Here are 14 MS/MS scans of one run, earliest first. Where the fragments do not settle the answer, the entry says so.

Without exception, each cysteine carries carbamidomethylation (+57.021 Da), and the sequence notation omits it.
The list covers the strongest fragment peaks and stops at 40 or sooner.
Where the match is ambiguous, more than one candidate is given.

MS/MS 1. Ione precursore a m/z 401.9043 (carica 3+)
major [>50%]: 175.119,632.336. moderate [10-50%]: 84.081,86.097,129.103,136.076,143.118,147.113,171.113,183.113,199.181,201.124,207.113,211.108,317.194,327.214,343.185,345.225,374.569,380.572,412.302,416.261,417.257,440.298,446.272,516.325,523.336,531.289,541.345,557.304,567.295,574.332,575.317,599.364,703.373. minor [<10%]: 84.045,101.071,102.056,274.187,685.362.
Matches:
- RGLITM[+15.9949]VNKR 99%
Modifications: oxidation on M6
Elemental formula: C50H94N18O14S
Intensity explained: 41%
Backbone bonds with an ion: 6 of 9
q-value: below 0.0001
Identified fragments: immonium K-NH3 84.081; immonium L/I 86.097; y1 175.119; b3 327.214; parent-CH4SO³⁺ 380.572; a4 412.302; y3 417.257; b4 440.298; y4 516.325; b5-H2O 523.336; b5 541.345; y5-CH4SO 599.364

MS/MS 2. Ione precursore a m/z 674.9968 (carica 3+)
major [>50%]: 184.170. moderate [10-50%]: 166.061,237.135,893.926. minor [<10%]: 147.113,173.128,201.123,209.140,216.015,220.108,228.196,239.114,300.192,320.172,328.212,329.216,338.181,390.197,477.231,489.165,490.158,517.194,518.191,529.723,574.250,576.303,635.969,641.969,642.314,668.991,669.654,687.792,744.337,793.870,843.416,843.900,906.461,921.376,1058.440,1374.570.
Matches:
- VHTVVISTQHDDDVSNEK 99%
Modifications: none
Elemental formula: C84H135N25O33
Intensity explained: 41%
Backbone bonds with an ion: 12 of 17
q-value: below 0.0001
Identified fragments: y1 147.113; a2 209.140; b2 237.135; internal TVV 300.192; b3-H2O 320.172; b3 338.181; y3 390.197; y4 477.231; y9²⁺ 529.723; y5 576.303; y17³⁺ 641.969; parent-H2O³⁺ 668.991; y12²⁺ 687.792; y13²⁺ 744.337; y14²⁺ 793.870; y16²⁺ 893.926; y8 921.376; y9 1058.440; y12 1374.570

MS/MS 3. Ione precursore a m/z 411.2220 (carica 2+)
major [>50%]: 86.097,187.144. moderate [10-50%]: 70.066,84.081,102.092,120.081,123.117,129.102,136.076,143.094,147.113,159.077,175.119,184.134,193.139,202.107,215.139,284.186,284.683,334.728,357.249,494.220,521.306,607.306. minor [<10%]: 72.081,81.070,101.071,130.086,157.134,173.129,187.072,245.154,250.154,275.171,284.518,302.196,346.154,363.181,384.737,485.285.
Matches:
- TIIMMGR 95%
Modifications: none
Elemental formula: C34H64N10O9S2
Intensity explained: 39%
Backbone bonds with an ion: 4 of 6
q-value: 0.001
Identified fragments: immonium L/I 86.097; y1 175.119; a2 187.144; b2 215.139; y3-NH3 346.154; y3 363.181; y4 494.220; y5 607.306

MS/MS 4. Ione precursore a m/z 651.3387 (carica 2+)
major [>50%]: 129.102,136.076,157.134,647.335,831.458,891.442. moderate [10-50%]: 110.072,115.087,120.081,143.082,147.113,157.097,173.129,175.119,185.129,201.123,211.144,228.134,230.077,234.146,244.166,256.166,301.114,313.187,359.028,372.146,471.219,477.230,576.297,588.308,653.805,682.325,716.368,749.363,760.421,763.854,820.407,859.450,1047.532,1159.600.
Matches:
- AAGGDVALAVGDASK 99%
Modifications: none
Elemental formula: C54H92N16O21
Intensity explained: 45%
Backbone bonds with an ion: 9 of 14
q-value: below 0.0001
Identified fragments: a2 115.087; y1-H2O 129.102; b2 143.082; y1 147.113; internal AVG 228.134; internal GGD 230.077; y2 234.146; internal ALA 256.166; internal AGGD 301.114; b5 372.146; b6 471.219; y5 477.230; y6 576.297; y7 647.335; y8 760.421; y9 831.458; y13 1159.600

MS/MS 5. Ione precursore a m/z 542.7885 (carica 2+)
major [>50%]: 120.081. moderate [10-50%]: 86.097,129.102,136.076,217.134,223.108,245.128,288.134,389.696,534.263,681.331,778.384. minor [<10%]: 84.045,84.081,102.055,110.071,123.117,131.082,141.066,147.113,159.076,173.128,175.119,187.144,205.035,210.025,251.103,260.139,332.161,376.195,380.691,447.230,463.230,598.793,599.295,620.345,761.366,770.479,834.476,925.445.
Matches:
- SYTLVNM[+15.9949]LK 90%
Modifications: oxidation on M7
Elemental formula: C48H81N11O15S
Intensity explained: 19%
Backbone bonds with an ion: 3 of 8
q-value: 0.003
Identified fragments: immonium K-NH3 84.081; immonium L/I 86.097; y1-H2O 129.102; immonium Y 136.076; y1 147.113; a2 223.108; b2 251.103; b4-H2O 447.230; y5 620.345; y7-CH4SO 770.479; y7 834.476
Looks chimeric with: GTFPFSANSR (2+, m/z 542.26): b2 159.076; y1 175.119; y3 376.195; y5 534.263; y6 681.331; y7 778.384

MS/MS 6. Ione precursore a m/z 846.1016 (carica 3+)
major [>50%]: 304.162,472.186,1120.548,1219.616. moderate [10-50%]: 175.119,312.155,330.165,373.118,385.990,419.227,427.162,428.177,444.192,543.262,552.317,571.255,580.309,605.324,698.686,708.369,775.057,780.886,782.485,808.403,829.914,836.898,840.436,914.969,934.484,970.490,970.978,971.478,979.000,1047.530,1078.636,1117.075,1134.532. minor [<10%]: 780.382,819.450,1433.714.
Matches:
- LTDLHQGIVWGTNTPQTVRDER 90%
Modifications: none
Elemental formula: C109H174N34O36
Intensity explained: 38%
Backbone bonds with an ion: 9 of 21
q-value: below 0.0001
Identified fragments: y1 175.119; y2 304.162; b3-H2O 312.155; b3 330.165; a5 552.317; b5 580.309; b6 708.369; y13²⁺ 780.382; y13²⁺ isotope 780.886; y21³⁺ 808.403; y14²⁺ 829.914; parent-NH3³⁺ 840.436; y16²⁺ 914.969; y17-NH3²⁺ 970.490; y17²⁺ 979.000; y18²⁺ 1047.530; b20²⁺ 1117.075
Looks chimeric with: CPDVVGEDTISVSGGAK (2+, m/z 845.90): b3 373.118; y5 419.227; b4 472.186; b5 571.255; y7 605.324; y10 934.484; y12 1120.548; y13 1219.616; y15 1433.714

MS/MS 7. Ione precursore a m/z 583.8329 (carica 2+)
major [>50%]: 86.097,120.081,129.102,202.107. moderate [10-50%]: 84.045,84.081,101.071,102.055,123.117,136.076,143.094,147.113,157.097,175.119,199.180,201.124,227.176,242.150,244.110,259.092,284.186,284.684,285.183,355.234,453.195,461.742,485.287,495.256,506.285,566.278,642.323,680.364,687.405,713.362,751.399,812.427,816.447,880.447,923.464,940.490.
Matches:
- ILQVAFGSGFK 99%
Modifications: none
Elemental formula: C56H87N13O14
Intensity explained: 58%
Backbone bonds with an ion: 6 of 10
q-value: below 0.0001
Identified fragments: immonium Q-NH3 84.045; immonium K-NH3 84.081; immonium L/I 86.097; immonium Q 101.071; immonium F 120.081; y1-H2O 129.102; y1 147.113; a2 199.180; b2 227.176; internal LQ 242.150; b3 355.234; y9-H2O²⁺ 461.742; y5 495.256; y6 642.323; y7 713.362; y8 812.427; y9-NH3 923.464; y9 940.490

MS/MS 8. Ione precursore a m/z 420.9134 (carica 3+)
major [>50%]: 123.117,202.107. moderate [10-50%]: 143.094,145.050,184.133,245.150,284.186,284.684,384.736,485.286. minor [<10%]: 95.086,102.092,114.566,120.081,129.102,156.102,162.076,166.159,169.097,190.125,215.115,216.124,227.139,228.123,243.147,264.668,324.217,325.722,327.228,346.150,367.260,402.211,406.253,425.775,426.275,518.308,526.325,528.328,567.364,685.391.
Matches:
- FPAWIKPVFR 60%
Identified fragments: immonium F 120.081; y4 518.308

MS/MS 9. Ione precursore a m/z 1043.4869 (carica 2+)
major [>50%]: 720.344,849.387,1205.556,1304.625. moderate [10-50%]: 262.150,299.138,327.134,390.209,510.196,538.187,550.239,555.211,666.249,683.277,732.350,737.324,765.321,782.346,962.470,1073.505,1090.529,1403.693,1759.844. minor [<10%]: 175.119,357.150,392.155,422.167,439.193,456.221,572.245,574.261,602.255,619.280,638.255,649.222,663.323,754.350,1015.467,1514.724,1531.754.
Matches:
- YYGGNQVVDQIEGLCQSR 99%
Modifications: only the fixed ones
Elemental formula: C88H136N26O31S
Intensity explained: 85%
Backbone bonds with an ion: 14 of 17
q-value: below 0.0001
Identified fragments: y1 175.119; y2 262.150; a2 299.138; b2 327.134; internal GGNQ 357.150; y3 390.209; internal YGGN 392.155; b5-NH3 538.187; y4 550.239; y5 663.323; b6-NH3 666.249; b6 683.277; y6 720.344; a7 754.350; b7-NH3 765.321; b7 782.346; y7 849.387; y8 962.470; y9-NH3 1073.505; y9 1090.529; y10 1205.556; y11 1304.625; y12 1403.693; y13-NH3 1514.724; y13 1531.754; y16 1759.844

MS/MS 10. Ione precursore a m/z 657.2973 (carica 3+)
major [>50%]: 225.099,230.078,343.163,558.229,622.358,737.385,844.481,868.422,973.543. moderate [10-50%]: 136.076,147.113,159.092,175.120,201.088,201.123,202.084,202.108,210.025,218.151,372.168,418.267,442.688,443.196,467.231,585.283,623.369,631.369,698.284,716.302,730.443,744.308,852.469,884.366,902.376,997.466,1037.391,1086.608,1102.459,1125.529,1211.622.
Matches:
- SHFADWTGAEMDGFSIAK 99%
Modifications: none
Elemental formula: C88H124N22O28S
Intensity explained: 53%
Backbone bonds with an ion: 13 of 17
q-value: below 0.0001
Identified fragments: y1 147.113; immonium W 159.092; internal AE 201.088; y2-NH3 201.123; y2 218.151; b2 225.099; b3 372.168; y4 418.267; b8-H2O²⁺ 442.688; b5 558.229; y6 622.358; y7 737.385; b6 744.308; y8 868.422; b8-H2O 884.366; b8 902.376; y9 997.466; b10 1102.459; y11 1125.529

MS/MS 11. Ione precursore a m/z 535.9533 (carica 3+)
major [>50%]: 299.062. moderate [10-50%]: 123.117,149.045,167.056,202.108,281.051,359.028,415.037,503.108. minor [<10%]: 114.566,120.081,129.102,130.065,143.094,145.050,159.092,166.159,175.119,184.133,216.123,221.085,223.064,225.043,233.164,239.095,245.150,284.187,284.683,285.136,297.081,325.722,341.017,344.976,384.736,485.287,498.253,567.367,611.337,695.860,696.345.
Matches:
- HFPSLNWLISYTK 90%
Modifications: none
Elemental formula: C78H112N18O19
Intensity explained: 7%
Backbone bonds with an ion: 4 of 12
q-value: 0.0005
Identified fragments: immonium F 120.081; y1-H2O 129.102; immonium W 159.092; b2 285.136; y4 498.253; y5 611.337; b6 696.345

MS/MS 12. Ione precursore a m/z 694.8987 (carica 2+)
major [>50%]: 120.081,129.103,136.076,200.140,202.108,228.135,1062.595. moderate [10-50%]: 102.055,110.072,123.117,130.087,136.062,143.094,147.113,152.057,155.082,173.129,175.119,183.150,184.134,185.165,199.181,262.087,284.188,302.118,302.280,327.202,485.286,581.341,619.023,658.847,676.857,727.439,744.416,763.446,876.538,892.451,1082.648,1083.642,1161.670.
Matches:
- NLVGEIIARFEK 90%
Modifications: none
Elemental formula: C63H105N17O18
Intensity explained: 49%
Backbone bonds with an ion: 5 of 11
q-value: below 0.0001
Identified fragments: immonium E 102.055; immonium F 120.081; y1-H2O 129.103; y1-NH3 130.087; y1 147.113; a2 200.140; b2 228.135; b3 327.202; y10²⁺ 581.341; y6 763.446; y7 876.538; y9 1062.595; y10 1161.670

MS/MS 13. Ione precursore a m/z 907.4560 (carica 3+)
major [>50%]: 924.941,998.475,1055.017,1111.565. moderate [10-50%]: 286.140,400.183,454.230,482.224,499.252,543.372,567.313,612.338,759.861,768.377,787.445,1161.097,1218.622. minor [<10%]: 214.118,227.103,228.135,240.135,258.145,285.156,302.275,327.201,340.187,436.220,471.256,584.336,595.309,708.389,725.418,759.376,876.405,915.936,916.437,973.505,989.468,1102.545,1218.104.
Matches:
- DGLNVLLFPTDQGTFEADEDRVIR 99%
Modifications: none
Elemental formula: C119H186N32O41
Intensity explained: 90%
Backbone bonds with an ion: 12 of 23
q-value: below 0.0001
Identified fragments: internal NV 214.118; internal LN 228.135; a3 258.145; internal GLN 285.156; b3 286.140; internal LNV 327.201; b4 400.183; a5 471.256; b5-NH3 482.224; b5 499.252; y4 543.372; b6-NH3 595.309; b6 612.338; b7-NH3 708.389; b7 725.418; y13-H2O²⁺ 759.376; y13-NH3²⁺ 759.861; y13²⁺ 768.377; y6 787.445; y15²⁺ 876.405; y16-H2O²⁺ 915.936; y16-NH3²⁺ 916.437; y16²⁺ 924.941; y8 973.505; y17-H2O²⁺ 989.468; y17²⁺ 998.475; y18²⁺ 1055.017; y9 1102.545; y19²⁺ 1111.565; y20²⁺ 1161.097; y21²⁺ 1218.104

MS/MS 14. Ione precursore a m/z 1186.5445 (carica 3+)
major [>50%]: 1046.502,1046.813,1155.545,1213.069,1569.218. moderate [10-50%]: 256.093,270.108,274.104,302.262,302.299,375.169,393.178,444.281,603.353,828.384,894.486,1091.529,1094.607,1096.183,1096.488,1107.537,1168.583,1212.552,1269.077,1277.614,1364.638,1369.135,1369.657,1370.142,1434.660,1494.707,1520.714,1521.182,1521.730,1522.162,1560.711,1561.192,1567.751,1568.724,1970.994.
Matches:
- EGSFPGDMSLINPFEKEWESWTEEEQATKR 90%
Modifications: none
Elemental formula: C157H229N39O54S
Intensity explained: 41%
Backbone bonds with an ion: 12 of 29
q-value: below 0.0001
Identified fragments: b3-H2O 256.093; internal PGD 270.108; b3 274.104; y5 603.353; y9 1091.529; y18²⁺ 1155.545; y19²⁺ 1212.552; y20²⁺ 1269.077; y10 1277.614; y11 1364.638; y22²⁺ 1369.135; y23²⁺ 1434.660; y25²⁺ 1520.714; y26-NH3²⁺ 1560.711; y26²⁺ 1569.218

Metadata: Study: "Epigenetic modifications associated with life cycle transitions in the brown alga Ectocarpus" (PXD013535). Taxonomy: Ectocarpus siliculosus. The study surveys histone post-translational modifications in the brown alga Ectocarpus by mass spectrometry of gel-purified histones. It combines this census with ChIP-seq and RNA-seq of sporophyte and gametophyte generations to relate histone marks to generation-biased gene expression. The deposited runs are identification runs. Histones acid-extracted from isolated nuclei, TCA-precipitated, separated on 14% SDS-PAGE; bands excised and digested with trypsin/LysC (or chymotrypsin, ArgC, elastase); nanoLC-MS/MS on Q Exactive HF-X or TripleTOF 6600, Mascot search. The sample: strain: Ec32; material: histones from isolated nuclei; extract: acid-extracted histones, SDS-PAGE gel band, protease digest. enzyme=trypsin. Mass spectrometer Q Exactive HF-X, fragmentation HCD.